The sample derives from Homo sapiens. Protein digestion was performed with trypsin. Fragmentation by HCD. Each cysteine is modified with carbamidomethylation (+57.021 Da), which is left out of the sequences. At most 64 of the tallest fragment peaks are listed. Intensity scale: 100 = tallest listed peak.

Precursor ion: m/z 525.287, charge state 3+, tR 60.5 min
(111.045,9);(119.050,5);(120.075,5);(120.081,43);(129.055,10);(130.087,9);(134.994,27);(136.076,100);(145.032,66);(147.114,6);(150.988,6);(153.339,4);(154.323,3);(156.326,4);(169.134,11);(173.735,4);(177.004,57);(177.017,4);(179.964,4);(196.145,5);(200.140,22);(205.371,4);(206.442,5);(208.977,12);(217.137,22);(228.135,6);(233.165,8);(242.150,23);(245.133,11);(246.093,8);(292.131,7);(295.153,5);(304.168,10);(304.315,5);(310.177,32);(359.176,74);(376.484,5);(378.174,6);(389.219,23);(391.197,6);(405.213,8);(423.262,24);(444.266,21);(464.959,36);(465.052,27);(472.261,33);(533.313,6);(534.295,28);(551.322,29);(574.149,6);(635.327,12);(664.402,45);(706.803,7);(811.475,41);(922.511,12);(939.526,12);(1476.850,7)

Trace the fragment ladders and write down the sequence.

The 3+ precursor ion, m/z 525.287, has neutral mass 1572.839 Da.

The y series is read from the C-terminus and starts from water plus a proton (19.018):
y1 147.114: +128.096 = K
y2 310.177: +163.063 = Y
y3 423.262: +113.085 = L/I
y4 551.322: +128.060 = Q
y5 664.402: +113.080 = L/I
y6 811.475: +147.073 = F
y7 939.526: +128.051 = Q
Taking the last y ion from MH+ leaves 634.32 = residues left unassigned

b series, N-terminal end first, starting from the mass of a proton (1.007):
b2 245.133: +244.126 = a gap that may be F + P, or L/I + M (this step gives no order)
b3 359.176: +114.043 = N
b4 472.261: +113.085 = L/I
b5 635.327: +163.066 = Y

From these steps alone: {244.126}NLYQFLQLYK. Each L may be isoleucine.

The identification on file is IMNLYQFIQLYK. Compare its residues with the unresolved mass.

Gap 244.126 -> IM (244.125)
Calculated mass 1572.837 Da; observed 1572.839 Da.

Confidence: high
Ions assigned: 120.081 = imm(F) | 130.087 = y1-NH3+ | 136.076 = imm(Y) | 147.114 = y1+ | 200.140 = internal NL-CO | 217.137 = a2+ | 228.135 = internal NL | 242.150 = internal IQ | 245.133 = b2+ | 246.093 = internal MN | 292.131 = internal YQ | 310.177 = y2+ | 359.176 = b3+ | 389.219 = internal QFI | 391.197 = internal NLY | 405.213 = internal LYQ | 423.262 = y3+ | 444.266 = a4+ | 472.261 = b4+ | 533.313 = y4-H2O+ | 534.295 = y4-NH3+ | 551.322 = y4+ | 635.327 = b5+ | 664.402 = y5+ | 811.475 = y6+ | 922.511 = y7-NH3+ | 939.526 = y7+